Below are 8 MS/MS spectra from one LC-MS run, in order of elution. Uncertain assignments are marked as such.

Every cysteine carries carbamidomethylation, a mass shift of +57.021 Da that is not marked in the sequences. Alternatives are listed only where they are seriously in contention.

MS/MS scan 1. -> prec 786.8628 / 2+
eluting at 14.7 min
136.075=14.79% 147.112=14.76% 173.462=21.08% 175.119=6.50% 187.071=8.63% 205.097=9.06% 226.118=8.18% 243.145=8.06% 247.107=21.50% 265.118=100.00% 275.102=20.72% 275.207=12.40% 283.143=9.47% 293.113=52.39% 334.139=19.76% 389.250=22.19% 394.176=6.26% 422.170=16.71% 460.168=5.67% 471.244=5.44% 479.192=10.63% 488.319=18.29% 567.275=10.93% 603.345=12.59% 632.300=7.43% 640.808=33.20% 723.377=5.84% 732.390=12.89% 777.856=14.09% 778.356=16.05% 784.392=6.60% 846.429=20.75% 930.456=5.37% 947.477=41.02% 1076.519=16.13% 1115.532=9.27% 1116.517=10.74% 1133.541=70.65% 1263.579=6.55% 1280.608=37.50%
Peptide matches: none found

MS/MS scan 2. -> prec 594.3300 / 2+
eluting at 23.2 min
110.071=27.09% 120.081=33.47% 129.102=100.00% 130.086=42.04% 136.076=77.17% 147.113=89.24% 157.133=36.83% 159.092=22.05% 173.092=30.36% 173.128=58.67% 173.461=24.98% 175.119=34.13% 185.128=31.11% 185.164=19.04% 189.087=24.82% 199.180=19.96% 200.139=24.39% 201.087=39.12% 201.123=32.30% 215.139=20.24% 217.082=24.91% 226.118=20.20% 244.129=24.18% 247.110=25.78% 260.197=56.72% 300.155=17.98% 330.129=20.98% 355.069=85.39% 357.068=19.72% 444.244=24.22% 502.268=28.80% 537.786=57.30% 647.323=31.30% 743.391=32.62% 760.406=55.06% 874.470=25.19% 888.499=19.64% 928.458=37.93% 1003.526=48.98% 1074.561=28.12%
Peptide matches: not identified

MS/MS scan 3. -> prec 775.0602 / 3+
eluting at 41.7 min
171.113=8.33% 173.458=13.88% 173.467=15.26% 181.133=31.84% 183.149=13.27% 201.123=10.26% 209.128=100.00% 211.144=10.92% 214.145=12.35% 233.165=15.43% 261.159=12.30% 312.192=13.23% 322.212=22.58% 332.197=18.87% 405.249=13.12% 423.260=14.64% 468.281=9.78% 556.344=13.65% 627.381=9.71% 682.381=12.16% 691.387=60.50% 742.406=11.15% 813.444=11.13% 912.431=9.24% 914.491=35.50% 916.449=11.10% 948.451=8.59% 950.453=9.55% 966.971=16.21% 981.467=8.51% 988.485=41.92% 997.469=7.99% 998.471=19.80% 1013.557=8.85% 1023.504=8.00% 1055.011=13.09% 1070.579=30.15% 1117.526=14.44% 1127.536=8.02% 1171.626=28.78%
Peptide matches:
#1 VLQDQSENLLKM(ox)AGVSEEDAK via the M+3 peak (confidence 0.50)
#2 AEDADSSSGPLASSSLLAKMRAR via the M+3 peak (confidence 0.10)
#3 something else (confidence 0.40)
Another sequence also explains some of the peaks.
Ion assignments (top candidate): 201.123 is y2-17, 981.467 is y18-18(2+)

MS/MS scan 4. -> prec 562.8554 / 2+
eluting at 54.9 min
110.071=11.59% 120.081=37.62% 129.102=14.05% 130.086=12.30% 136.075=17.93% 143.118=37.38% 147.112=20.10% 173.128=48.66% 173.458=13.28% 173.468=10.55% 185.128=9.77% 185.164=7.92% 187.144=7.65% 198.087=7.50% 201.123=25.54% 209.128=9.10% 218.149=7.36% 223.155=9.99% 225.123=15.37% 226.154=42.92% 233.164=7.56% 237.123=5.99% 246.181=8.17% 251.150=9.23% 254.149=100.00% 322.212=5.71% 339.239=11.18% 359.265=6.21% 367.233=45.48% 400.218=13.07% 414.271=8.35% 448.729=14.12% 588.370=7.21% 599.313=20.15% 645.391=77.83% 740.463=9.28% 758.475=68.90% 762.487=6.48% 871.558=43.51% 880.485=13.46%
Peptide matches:
#1 LAPAALASAIVK (confidence 0.80)
#2 something else (confidence 0.20)
Ion assignments: 129.102 is y1-18, 130.086 is y1-17, 147.112 is y1, 185.128 is b2, 246.181 is y2, 359.265 is y3, 588.370 is y6

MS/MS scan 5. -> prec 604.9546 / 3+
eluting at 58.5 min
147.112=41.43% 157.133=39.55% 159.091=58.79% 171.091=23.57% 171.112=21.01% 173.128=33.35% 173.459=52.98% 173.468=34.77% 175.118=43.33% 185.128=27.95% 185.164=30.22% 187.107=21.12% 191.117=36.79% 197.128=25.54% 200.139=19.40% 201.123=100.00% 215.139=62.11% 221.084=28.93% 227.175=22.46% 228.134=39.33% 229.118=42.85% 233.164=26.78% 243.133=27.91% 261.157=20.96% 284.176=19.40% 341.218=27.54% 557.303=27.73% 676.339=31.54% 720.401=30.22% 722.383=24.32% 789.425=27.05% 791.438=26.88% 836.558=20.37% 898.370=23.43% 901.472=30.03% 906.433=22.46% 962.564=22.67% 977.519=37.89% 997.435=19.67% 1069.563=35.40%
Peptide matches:
#1 GIDTELSVVEGM(ox)QFDR via the M+1 peak (confidence 0.60)
#2 something else (confidence 0.40)
Ion assignments: 171.112 is b2, 175.118 is y1, 898.370 is y7, 906.433 is p(2+), 997.435 is y8

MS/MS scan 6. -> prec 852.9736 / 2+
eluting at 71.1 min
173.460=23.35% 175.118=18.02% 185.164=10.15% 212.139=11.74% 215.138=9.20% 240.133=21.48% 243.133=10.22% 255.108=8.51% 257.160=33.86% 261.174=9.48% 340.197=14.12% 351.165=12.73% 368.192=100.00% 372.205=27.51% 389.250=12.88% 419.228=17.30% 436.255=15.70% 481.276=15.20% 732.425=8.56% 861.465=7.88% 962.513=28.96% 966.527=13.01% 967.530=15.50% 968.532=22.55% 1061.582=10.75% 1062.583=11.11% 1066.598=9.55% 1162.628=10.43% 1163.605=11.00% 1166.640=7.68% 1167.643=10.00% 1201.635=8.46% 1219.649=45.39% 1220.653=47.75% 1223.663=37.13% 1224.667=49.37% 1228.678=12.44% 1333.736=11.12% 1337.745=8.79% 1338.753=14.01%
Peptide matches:
#1 LNQIGTITETLETIR via the M+3 peak (confidence 0.50)
#2 LN(deam)QIGTITETLETIR via the M+2 peak (confidence 0.15)
#3 something else (confidence 0.35)
Either deamidation, or the instrument picked a heavier isotope.
Ion assignments (top candidate): 175.118 is y1, 389.250 is y3, 732.425 is y6, 861.465 is y7, 962.513 is y8, 1166.640 is b11-18, 1167.643 is b11-18+i

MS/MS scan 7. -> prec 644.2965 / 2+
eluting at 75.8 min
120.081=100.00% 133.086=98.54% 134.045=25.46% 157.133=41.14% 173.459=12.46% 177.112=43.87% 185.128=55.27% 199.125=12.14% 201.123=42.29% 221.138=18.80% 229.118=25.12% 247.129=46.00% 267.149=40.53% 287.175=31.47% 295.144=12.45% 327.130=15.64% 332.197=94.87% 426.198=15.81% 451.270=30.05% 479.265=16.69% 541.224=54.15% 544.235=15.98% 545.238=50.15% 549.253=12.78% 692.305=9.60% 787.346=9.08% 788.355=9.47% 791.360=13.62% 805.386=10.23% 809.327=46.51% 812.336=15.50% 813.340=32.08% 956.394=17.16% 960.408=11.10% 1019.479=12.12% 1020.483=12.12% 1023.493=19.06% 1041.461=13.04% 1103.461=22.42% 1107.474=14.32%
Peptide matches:
#1 LAFFPDNVDLD, carrying a sodium ion in place of a proton (+21.982 Da) at an undetermined site (confidence 0.90)
Ion assignments: 120.081 is imm F, 134.045 is y1, 157.133 is a2, 185.128 is b2, 229.118 is y2-18, 247.129 is y2, 267.149 is int. FF-28, 295.144 is int. FF, 327.130 is int. PDN, 332.197 is b3, 426.198 is int. PDNV, 451.270 is a4, 479.265 is b4, 788.355 is b7-17, 805.386 is b7, 809.327 is y7, 956.394 is y8, 1041.461 is b9, 1103.461 is y9

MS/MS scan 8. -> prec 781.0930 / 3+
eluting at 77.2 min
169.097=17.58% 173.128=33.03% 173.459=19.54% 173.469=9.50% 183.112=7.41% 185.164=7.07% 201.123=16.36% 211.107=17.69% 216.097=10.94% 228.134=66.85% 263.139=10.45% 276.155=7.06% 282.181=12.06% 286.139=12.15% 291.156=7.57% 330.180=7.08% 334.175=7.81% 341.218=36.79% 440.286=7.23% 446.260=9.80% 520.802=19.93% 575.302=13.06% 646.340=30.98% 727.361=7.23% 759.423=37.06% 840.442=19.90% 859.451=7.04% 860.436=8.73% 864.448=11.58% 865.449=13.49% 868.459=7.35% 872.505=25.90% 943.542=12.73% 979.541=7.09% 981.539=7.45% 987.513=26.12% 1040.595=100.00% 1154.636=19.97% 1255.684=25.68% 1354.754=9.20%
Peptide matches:
#1 VQIVGDDLFVTNTSYLEKGIK via the M+2 peak (confidence 0.80)
#2 something else (confidence 0.20)
Ion assignments: 211.107 is b2-17, 228.134 is b2, 341.218 is b3, 440.286 is b4, 727.361 is b7, 840.442 is b8, 987.513 is b9

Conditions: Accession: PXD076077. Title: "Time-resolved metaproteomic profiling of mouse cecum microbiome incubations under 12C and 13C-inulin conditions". Proteolytic enzyme: trypsin. The peptide ions were fragmented by HCD; the mass spectrometer was Orbitrap Fusion.